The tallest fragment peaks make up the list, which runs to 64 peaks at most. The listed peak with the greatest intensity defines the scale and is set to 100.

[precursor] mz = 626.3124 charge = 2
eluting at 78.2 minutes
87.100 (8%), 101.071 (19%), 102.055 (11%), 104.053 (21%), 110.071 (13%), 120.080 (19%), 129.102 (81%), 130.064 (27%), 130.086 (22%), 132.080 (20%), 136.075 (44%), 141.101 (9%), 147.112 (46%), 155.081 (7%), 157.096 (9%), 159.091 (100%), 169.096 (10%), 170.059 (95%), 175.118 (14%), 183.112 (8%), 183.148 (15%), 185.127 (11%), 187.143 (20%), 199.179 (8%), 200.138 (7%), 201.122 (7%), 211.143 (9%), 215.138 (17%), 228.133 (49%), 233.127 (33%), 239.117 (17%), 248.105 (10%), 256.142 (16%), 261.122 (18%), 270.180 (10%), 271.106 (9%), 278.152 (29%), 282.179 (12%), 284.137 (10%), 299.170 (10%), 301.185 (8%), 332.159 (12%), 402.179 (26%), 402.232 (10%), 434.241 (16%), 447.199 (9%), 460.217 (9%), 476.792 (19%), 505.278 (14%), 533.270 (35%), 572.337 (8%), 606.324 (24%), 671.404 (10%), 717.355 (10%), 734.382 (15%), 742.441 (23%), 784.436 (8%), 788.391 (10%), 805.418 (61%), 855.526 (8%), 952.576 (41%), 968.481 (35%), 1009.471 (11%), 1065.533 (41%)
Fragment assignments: y1 +K 147.11; y2 +M 278.15; y4 +GV 434.24; y5 +A 505.28; y6 +T 606.32; y7 +Q 734.38; y8 +A 805.42; y9 +Y 968.48; y10 +P 1065.53; y10^2 533.27; b2 +WP 284.14; b3 +Y 447.20; y1-H2O 129.10; y1-NH3 130.09; y2-NH3 261.12; y7-NH3 717.36; y8-NH3 788.39; a2 256.14; int(GV) 157.10; int(PYA) 332.16; int(PYAQ) 460.22; immonium Q 101.07; immonium M 104.05; immonium Y 136.08; immonium W 159.09
Suggested sequence: WPYAQTAGVMK (99%)
Mods: none | Chemical formula: C58H86N14O15S | Error: -1.2 ppm | Intensity explained: 52% | Backbone bonds with an ion: 9 of 10 | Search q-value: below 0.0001 | Protein: Si:ch211-153b23.5 (si:ch211-153b23.5, A0A671W9C1) | Measured neutral mass: 1250.610 Da
Likely co-fragmented peptide: AGVAPLAVAVTGPK (2+), giving b3 228.13; b4 299.17; y3 301.19; y4 402.23; y6 572.34; y7 671.40; y8 742.44; y9 855.53; y10 952.58

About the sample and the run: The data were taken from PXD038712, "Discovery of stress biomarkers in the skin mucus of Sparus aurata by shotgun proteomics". Species: Sparus aurata. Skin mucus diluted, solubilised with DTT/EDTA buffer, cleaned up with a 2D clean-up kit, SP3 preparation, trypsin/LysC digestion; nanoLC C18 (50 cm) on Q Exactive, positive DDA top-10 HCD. The sample: material: skin mucus; treatment: hypoxia. The enzyme used for digestion was trypsin. Tandem mass spectra were obtained on Q Exactive.